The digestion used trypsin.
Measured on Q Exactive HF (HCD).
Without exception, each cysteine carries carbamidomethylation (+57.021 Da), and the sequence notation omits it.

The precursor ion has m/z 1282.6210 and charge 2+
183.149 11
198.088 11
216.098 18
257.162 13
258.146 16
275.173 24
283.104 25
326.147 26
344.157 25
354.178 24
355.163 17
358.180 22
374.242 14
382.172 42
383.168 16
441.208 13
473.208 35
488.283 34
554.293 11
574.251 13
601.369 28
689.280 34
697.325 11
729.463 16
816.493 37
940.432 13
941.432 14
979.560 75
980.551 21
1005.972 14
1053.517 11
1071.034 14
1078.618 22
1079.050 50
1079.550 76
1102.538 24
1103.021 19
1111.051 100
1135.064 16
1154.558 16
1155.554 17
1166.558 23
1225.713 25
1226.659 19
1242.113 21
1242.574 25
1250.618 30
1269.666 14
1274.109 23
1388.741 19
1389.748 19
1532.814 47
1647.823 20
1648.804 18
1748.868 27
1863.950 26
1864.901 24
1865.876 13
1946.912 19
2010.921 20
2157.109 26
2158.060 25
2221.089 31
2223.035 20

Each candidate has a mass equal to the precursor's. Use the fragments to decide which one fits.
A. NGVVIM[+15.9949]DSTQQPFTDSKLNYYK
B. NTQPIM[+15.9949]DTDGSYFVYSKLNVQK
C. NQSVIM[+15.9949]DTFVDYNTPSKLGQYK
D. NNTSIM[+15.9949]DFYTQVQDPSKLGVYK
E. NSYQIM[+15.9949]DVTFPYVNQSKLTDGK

B
Matched b and y ion counts: 1 for A, 21 for B, 0 for C, 0 for D and 0 for E.

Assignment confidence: confident, 99%
Assigned peaks: [(198.088, "b2-H2O"), (216.098, "b2"), (257.162, "y2-H2O"), (258.146, "y2-NH3"), (275.173, "y2"), (326.147, "b3-H2O"), (344.157, "b3"), (358.180, "internal PIM[+15.9949]"), (374.242, "y3"), (441.208, "b4"), (473.208, "internal PIM[+15.9949]D"), (488.283, "y4"), (554.293, "b5"), (574.251, "internal PIM[+15.9949]DT"), (601.369, "y5"), (689.280, "internal PIM[+15.9949]DTD"), (729.463, "y6"), (816.493, "y7"), (979.560, "y8"), (1005.972, "y17++"), (1053.517, "y18-H2O++"), (1078.618, "y9"), (1079.050, "y19-CH4SO++"), (1079.550, "y19-CH4SO++ iso1"), (1102.538, "y19-NH3++"), (1111.051, "y19++"), (1166.558, "y20-NH3++"), (1225.713, "y10"), (1250.618, "parent-CH4SO++"), (1274.109, "parent-NH3++"), (1388.741, "y11"), (1389.748, "y11 iso1"), (1532.814, "y13"), (1647.823, "y14"), (1748.868, "y15"), (2010.921, "y17"), (2221.089, "y19")]